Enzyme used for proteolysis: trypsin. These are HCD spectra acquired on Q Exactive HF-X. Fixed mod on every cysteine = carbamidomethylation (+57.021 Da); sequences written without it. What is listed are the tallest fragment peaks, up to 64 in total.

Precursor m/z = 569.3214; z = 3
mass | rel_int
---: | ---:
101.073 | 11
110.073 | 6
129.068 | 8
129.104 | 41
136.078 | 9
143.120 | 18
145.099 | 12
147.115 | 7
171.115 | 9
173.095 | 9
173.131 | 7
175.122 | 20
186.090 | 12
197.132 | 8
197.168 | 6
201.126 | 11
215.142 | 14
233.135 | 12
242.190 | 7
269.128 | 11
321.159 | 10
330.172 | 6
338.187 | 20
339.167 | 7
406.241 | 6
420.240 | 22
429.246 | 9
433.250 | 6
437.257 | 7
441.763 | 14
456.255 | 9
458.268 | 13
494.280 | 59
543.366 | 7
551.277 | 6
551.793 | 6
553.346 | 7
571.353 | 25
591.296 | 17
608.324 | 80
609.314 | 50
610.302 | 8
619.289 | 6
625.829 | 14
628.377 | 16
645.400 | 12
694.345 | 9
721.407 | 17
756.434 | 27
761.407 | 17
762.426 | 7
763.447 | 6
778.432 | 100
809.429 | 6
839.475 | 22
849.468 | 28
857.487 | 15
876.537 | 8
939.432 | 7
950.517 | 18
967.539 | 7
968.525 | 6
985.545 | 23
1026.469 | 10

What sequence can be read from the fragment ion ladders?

At charge 3+, a precursor m/z of 569.3214 gives a neutral mass of 1704.942 Da.

For the y series, read from the C-terminus and start from water plus a proton (19.018):
y1 175.122: +156.104 = R
y2 338.187: +163.065 = Y
y3 437.257: +99.070 = V
y4 494.280: +57.023 = G
y5 608.324: +114.044 = N
y6 721.407: +113.083 = L/I
y7 778.432: +57.025 = G
y8 849.468: +71.036 = A
y9 950.517: +101.049 = T
MH+ minus the last y ion: 755.43 = a gap, not read here

b series (read from the N-terminus; start 1.007, a proton):
b2 242.190: +241.183 = a gap consistent with K + L/I
b4 458.268: +216.078 = a gap consistent with D + T, or E + S
b5 571.353: +113.085 = L/I
b6 628.377: +57.024 = G
b7 756.434: +128.057 = Q
b8 857.487: +101.053 = T
b ion 985.545: +128.058 = a gap consistent with Q, or A + G

From these steps alone: [241.183 Da][216.078 Da]LGQTAGLNGVYR. Mass does not tell L from I, so L stands for either.

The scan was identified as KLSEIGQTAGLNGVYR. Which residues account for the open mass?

KL accounts for the 241.183 gap (calc. 241.179).
SE accounts for the 216.078 gap (calc. 216.075).
Whole peptide: calculated 1704.916 Da, measured 1704.942.

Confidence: near certain, 99%
Peak assignments: 175.122: y1, 338.187: y2, 437.257: y3, 494.280: y4, 608.324: y5, 721.407: y6, 778.432: y7, 849.468: y8, 950.517: y9, 242.190: b2, 458.268: b4, 571.353: b5, 628.377: b6, 756.434: b7, 857.487: b8, 429.246: b8++, 985.545: b10, 321.159: y2-NH3, 591.296: y5-NH3, 761.407: y7-NH3, 553.346: b5-H2O, 839.475: b8-H2O, 420.240: b8-H2O++, 456.255: b9-NH3++, 967.539: b10-H2O, 968.525: b10-NH3, 129.068: internal-AG, 143.120: internal-IG-CO, 145.099: internal-TA-CO, 171.115: internal-IG, 173.095: internal-TA, 173.131: internal-LS-CO, 186.090: internal-GQ, 201.126: internal-LS, 330.172: internal-LSE, 101.073: imm. Q, 136.078: imm. Y